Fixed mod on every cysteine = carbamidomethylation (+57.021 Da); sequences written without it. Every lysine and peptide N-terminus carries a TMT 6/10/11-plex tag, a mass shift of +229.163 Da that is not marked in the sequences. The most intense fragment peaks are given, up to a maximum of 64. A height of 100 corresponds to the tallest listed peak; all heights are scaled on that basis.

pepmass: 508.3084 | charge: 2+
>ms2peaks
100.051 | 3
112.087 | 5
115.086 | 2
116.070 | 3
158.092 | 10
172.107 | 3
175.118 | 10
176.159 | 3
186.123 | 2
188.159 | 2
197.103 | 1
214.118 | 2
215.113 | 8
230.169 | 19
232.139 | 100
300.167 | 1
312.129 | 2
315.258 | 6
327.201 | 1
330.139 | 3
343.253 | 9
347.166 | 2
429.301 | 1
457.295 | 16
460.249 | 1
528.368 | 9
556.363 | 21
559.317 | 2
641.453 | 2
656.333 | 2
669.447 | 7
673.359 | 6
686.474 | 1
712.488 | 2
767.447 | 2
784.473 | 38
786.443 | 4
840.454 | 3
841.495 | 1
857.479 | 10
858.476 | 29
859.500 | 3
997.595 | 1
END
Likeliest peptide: LNVIDGR
Certainty: 0.99
Close rivals: none
Explained intensity: 79% | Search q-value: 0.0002 | Protein match: protein-tyrosine-phosphatase (NEMVEDRAFT_v1g205787, A7S2I3) | Species: Nematostella vectensis | Order taken from the database: none
Fragment assignments: {"112.087": "imm. R-NH3", "158.092": "y1-NH3", "175.118": "y1", "186.123": "internal NV-CO", "214.118": "internal NV", "215.113": "y2-NH3", "230.169": "whole tag", "232.139": "y2", "315.258": "a1", "327.201": "internal NVI", "330.139": "y3-NH3", "343.253": "b1", "347.166": "y3", "429.301": "a2", "457.295": "b2", "460.249": "y4", "528.368": "a3", "556.363": "b3", "559.317": "y5", "641.453": "a4", "656.333": "y6-NH3", "669.447": "b4", "673.359": "y6", "767.447": "b5-NH3", "784.473": "b5", "841.495": "b6"}

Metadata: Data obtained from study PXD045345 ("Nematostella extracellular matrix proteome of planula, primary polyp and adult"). Biological source: Nematostella vectensis. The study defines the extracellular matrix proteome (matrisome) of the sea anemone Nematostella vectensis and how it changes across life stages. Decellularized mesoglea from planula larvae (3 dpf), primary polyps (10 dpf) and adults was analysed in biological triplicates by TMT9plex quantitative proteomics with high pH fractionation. Experimental condition: material: decellularized mesoglea (extracellular matrix). Digestion was done with trypsin. Mass spectrometer: Q Exactive.